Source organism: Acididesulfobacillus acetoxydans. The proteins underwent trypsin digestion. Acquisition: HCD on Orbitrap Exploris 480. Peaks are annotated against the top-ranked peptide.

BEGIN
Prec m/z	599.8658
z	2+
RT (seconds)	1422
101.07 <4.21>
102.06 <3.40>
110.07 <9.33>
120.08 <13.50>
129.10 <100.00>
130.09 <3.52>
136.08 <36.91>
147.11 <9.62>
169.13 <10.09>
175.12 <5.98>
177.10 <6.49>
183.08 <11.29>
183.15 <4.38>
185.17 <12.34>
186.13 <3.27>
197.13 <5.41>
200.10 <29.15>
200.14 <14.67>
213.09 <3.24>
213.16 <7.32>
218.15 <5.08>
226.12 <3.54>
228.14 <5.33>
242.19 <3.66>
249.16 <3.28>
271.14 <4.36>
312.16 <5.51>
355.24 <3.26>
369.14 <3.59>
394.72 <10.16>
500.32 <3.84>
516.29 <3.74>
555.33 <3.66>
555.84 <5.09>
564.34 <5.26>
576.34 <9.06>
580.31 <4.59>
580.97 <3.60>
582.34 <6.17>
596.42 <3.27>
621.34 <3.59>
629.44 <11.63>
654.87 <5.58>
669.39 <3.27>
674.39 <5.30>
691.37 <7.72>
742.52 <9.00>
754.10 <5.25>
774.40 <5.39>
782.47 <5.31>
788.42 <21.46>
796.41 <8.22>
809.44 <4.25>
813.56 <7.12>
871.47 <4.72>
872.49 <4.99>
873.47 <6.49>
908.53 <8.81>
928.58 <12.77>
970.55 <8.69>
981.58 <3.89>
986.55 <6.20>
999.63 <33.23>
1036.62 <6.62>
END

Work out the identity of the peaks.
147.11 → y1
218.15 → y2
629.44 → y6
742.52 → y7
813.56 → y8
928.58 → y9
999.63 → y10
500.32 → y10++
564.34 → y11++
200.10 → b2
271.14 → b3
981.58 → b10
129.10 → y1-H2O
130.09 → y1-NH3
200.14 → y2-H2O
555.33 → y11-H2O++
555.84 → y11-NH3++
183.08 → b2-NH3
369.14 → b4-NH3
101.07 → Imm-Q

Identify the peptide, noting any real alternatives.
- AQADALGKILAK (prob. 99%)

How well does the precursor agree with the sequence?
Against the calculated m/z of 599.8613, the error is +7.4 ppm.

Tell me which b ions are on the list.
b2, b3 and b10.

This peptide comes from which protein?
Adenylate kinase (adk, A0A8S0WEI5), residues 91 to 102.